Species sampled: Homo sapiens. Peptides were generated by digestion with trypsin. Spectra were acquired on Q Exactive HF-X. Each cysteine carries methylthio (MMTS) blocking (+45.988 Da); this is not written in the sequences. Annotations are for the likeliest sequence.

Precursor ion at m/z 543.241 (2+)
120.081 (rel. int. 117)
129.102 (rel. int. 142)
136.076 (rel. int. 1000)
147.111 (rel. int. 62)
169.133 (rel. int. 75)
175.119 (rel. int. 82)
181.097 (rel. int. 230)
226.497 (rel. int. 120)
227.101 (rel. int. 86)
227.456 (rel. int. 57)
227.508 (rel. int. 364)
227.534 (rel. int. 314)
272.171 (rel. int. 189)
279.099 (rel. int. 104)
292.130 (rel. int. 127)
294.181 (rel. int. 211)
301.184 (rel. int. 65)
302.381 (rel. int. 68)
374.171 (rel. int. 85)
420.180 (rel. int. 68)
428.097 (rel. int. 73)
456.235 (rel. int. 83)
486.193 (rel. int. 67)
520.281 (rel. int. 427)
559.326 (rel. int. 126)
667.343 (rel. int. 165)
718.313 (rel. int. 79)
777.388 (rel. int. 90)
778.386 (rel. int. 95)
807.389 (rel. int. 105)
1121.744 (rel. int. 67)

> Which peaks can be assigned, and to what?
175.119  y1
272.171  y2
559.326  y5
807.389  y7
279.099  b2
428.097  b3
136.076  imm(Y)

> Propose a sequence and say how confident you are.
  YDCVISSPR | 99%

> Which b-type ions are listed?
b2 and b3.

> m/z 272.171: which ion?
m/z 272.171 is assigned as y2, that is, the last 2 residues (PR), charge 1+.